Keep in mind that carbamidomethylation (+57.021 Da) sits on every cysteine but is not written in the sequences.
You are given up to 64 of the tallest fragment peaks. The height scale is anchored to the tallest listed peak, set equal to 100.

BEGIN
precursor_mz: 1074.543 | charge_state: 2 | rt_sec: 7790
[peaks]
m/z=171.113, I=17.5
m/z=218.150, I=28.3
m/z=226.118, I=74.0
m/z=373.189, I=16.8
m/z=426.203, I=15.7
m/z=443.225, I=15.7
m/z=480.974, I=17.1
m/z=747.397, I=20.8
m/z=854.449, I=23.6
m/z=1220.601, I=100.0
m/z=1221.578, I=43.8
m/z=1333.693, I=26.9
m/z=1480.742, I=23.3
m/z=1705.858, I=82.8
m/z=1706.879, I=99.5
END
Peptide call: VAASNPQFLSASEVSEEAIAK
Probability correct: 90%
Lower-ranked matches: none
Modified residues: none
Calculated monoisotopic mass: 2147.0746 Da
Backbone bonds with an ion: 7 of 20
Protein: Elongation factor Ts (tsf, O82851)
Residues: 175-195
Order not shown by the fragments: V1-A2, A3-N5, P6-Q7, S10-V14, S15-I19, A20-K21
Fragment matches: {"y2": 218.150, "y7": 747.397, "y12": 1220.601, "y13": 1333.693, "y14": 1480.742, "y16": 1705.858, "b2": 171.113, "b5": 443.225, "b5-NH3": 426.203, "PQ internal": 226.118, "PQF internal": 373.189}

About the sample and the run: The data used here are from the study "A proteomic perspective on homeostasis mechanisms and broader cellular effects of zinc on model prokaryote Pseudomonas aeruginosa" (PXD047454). Material from Pseudomonas aeruginosa PAO1 was analysed. Sample conditions: material: cells; medium: M9 minimal medium; time: 16 h (mid-log phase). Digested with trypsin. Analysis was carried out on Q Exactive.